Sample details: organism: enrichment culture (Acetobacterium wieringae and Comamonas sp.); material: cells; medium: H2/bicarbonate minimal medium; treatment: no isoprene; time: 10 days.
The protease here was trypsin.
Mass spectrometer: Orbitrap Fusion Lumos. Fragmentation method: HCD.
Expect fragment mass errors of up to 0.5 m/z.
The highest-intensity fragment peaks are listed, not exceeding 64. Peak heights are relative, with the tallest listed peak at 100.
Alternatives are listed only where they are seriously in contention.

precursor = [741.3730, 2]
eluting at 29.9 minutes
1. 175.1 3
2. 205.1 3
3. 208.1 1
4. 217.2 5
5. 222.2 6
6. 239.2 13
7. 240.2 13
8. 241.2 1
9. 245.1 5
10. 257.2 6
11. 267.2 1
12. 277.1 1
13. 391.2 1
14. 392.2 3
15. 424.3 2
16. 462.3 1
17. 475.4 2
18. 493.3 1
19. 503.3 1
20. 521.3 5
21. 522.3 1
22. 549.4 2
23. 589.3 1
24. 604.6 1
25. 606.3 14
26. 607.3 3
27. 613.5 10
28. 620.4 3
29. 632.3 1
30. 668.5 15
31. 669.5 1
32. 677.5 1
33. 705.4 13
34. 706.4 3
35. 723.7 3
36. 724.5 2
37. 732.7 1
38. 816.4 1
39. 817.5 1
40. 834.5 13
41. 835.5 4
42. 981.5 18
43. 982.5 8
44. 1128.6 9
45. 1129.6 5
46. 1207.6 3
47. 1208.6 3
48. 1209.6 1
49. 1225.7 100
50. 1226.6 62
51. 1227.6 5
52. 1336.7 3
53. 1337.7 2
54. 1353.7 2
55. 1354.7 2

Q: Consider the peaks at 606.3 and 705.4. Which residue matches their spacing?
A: With a residue mass of 99.1, valine (V) matches the gap of 99.1.

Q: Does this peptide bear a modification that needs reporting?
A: Modifications to report: none.

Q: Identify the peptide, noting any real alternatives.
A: KQPFFEVGSASER - very high, 99%

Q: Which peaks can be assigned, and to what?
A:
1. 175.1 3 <y1>
2. 205.1 3 <unassigned>
3. 208.1 1 <unassigned>
4. 217.2 5 <unassigned>
5. 222.2 6 <unassigned>
6. 239.2 13 <b2-H2O>
7. 240.2 13 <b2-NH3>
8. 241.2 1 <unassigned>
9. 245.1 5 <unassigned>
10. 257.2 6 <b2>
11. 267.2 1 <unassigned>
12. 277.1 1 <unassigned>
13. 391.2 1 <y3>
14. 392.2 3 <unassigned>
15. 424.3 2 <unassigned>
16. 462.3 1 <y4>
17. 475.4 2 <unassigned>
18. 493.3 1 <unassigned>
19. 503.3 1 <unassigned>
20. 521.3 5 <unassigned>
21. 522.3 1 <unassigned>
22. 549.4 2 <y5>
23. 589.3 1 <unassigned>
24. 604.6 1 <unassigned>
25. 606.3 14 <y6>
26. 607.3 3 <y6 13C>
27. 613.5 10 <y11^2>
28. 620.4 3 <a5>
29. 632.3 1 <unassigned>
30. 668.5 15 <y12-H2O^2>
31. 669.5 1 <unassigned>
32. 677.5 1 <unassigned>
33. 705.4 13 <y7>
34. 706.4 3 <y7 13C>
35. 723.7 3 <unassigned>
36. 724.5 2 <unassigned>
37. 732.7 1 <unassigned>
38. 816.4 1 <y8-H2O>
39. 817.5 1 <unassigned>
40. 834.5 13 <y8>
41. 835.5 4 <y8 13C>
42. 981.5 18 <y9>
43. 982.5 8 <y9 13C>
44. 1128.6 9 <y10>
45. 1129.6 5 <y10 13C>
46. 1207.6 3 <y11-H2O>
47. 1208.6 3 <y11-NH3>
48. 1209.6 1 <y11-NH3 13C>
49. 1225.7 100 <y11>
50. 1226.6 62 <y11 13C>
51. 1227.6 5 <unassigned>
52. 1336.7 3 <y12-NH3>
53. 1337.7 2 <y12-NH3 13C>
54. 1353.7 2 <y12>
55. 1354.7 2 <y12 13C>

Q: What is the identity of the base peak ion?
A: The annotation at m/z 1225.7 is y11, which stands for the last 11 residues (PFFEVGSASER), charge 1+.